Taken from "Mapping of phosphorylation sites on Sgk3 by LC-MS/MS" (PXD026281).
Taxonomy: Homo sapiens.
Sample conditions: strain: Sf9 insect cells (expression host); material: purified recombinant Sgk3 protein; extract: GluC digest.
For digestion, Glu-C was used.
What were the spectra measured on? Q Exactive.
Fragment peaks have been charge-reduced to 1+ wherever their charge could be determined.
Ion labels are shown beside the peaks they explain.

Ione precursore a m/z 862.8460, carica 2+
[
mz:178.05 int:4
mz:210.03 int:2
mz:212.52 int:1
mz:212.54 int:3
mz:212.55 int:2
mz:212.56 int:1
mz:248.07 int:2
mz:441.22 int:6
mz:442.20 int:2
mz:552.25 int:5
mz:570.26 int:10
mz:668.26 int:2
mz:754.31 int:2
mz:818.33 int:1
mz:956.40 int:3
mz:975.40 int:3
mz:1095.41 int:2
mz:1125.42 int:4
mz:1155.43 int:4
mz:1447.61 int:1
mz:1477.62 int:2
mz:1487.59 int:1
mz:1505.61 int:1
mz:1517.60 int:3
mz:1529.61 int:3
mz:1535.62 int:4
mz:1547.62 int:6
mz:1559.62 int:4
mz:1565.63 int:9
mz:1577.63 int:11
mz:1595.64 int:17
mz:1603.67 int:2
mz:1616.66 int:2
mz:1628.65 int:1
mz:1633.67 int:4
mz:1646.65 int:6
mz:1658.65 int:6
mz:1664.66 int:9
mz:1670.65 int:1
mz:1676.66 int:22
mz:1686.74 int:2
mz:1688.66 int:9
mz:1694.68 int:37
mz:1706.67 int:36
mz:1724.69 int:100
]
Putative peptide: unidentified